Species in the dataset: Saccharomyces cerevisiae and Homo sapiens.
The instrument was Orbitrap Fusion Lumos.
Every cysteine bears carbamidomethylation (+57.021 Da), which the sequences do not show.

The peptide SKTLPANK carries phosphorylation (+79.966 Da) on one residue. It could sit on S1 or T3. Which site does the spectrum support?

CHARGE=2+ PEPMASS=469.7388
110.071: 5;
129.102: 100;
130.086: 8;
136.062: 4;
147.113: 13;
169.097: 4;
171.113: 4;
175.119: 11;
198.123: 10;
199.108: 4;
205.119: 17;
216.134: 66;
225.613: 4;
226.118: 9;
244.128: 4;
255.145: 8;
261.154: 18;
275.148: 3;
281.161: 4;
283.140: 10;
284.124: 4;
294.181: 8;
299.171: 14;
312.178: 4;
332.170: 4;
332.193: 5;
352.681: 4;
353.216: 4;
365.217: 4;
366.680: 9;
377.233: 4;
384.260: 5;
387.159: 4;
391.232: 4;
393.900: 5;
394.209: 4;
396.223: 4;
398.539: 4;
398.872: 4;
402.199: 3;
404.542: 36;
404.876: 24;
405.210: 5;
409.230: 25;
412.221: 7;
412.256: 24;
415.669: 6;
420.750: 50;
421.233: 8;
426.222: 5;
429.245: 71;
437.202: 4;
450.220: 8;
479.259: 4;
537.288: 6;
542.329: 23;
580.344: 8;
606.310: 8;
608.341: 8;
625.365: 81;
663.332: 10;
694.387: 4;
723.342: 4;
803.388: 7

It is on T3, making the peptide SKT[Phospho]LPANK. Checked against b2 at 216.134, y7++ at 426.222 and y6 at 723.342: T3 fits, no fit for S1.

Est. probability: 0.99
Peak identities: 129.102 y1-H2O; 130.086 y1-NH3; 147.113 y1; 169.097 PA internal; 198.123 b2-H2O; 199.108 b2-NH3; 216.134 b2; 244.128 y2-NH3; 261.154 y2; 283.140 PAN internal; 299.171 b3-H3PO4; 332.193 y3; 377.233 y7-H3PO4++; 396.223 LPAN internal; 412.221 y4-NH3; 412.256 b4-H3PO4; 420.750 p-H3PO4++; 426.222 y7++; 429.245 y4; 542.329 y5; 580.344 b6-H3PO4; 625.365 y6-H3PO4; 694.387 b7-H3PO4; 723.342 y6